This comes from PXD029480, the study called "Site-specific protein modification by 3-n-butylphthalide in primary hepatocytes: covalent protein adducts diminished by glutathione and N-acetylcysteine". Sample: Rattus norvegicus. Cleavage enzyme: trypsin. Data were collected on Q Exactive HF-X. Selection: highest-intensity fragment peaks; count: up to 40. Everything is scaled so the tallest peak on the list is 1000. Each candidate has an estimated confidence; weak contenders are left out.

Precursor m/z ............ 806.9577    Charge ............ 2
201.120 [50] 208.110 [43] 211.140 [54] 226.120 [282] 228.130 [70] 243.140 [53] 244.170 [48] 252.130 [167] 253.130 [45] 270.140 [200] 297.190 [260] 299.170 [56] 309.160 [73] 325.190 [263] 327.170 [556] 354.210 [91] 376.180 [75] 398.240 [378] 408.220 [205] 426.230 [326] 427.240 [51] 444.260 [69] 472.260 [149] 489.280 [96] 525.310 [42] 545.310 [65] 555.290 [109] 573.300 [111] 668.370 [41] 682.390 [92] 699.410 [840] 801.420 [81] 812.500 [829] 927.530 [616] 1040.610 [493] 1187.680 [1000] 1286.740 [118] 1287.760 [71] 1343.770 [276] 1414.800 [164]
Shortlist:
  TPAGVFIDIPISNIR, secure, 99%
Mods: none; Molecular formula: C74H121N19O21; Share of listed intensity explained: 88%; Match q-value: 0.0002; Order taken from the database: T1-P2, P10-I11, S12-R15
Peak identities: 226.12 -> int. PAG, 252.13 -> b3-H2O, 270.14 -> b3, 299.17 -> a4, 309.16 -> b4-H2O, 325.19 -> int. PAGV, 327.17 -> b4, 398.24 -> y7-NH3^2, 408.22 -> b5-H2O, 426.23 -> b5, 472.26 -> y4-NH3, 489.28 -> y4, 545.31 -> a6, 555.29 -> b6-H2O, 573.30 -> b6, 668.37 -> b7-H2O, 682.39 -> y6-NH3, 699.41 -> y6, 801.42 -> b8, 812.50 -> y7, 927.53 -> y8, 1040.61 -> y9, 1187.68 -> y10, 1286.74 -> y11, 1343.77 -> y12, 1414.80 -> y13